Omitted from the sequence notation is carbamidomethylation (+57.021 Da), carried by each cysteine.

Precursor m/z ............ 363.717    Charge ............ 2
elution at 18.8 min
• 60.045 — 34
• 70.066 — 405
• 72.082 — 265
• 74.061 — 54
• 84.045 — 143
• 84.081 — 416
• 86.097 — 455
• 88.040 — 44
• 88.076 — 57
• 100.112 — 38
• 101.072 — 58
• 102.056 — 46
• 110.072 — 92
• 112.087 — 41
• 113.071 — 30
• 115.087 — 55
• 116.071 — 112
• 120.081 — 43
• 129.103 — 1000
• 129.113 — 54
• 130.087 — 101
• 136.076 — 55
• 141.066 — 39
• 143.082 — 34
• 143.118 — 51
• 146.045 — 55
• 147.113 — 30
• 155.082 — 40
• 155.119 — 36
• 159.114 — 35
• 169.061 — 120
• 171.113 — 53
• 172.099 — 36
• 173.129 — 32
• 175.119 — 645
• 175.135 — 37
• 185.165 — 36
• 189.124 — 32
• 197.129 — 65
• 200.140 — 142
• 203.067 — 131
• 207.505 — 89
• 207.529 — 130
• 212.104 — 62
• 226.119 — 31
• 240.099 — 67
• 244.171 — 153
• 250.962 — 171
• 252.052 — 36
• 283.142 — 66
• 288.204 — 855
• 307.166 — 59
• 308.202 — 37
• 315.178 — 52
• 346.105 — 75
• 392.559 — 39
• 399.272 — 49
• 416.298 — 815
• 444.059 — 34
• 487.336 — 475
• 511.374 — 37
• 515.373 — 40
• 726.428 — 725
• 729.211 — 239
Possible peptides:
#1 (-17.03)-QGAAKLR	confident, 99%
Modified residues: cyclisation to pyroglutamate on the N-terminus | Matched intensity: 57% | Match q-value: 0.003 | Source protein: Large ribosomal subunit protein uL2B (RPL2B, P0CX46) | Species: Saccharomyces cerevisiae | Order not shown by the fragments: none
Fragment ions: y1 at 175.12; y2 at 288.20; y3 at 416.30; y4 at 487.34; y4^2 at 244.17; y6^2 at 308.20; b2 at 169.06; b3 at 240.10; y3-NH3 at 399.27; a1 at 84.05; a2 at 141.07; a3 at 212.10; precursor at 726.43; int. AA-CO at 115.09; int. AA at 143.08; int. AK at 200.14; Imm-K-NH3 at 84.08; Imm-L/I at 86.10; Imm-Q at 101.07; Imm-R-NH3 at 112.09; Imm-R at 129.11

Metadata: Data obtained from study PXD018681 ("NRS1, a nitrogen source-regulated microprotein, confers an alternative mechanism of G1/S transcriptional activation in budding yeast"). This sample is of Saccharomyces cerevisiae origin. Conditions of this sample: strain: S288C (BY4741); material: cells; extract: anti-MYC immunoprecipitate. Digestion: trypsin. Spectrometer: Q Exactive HF.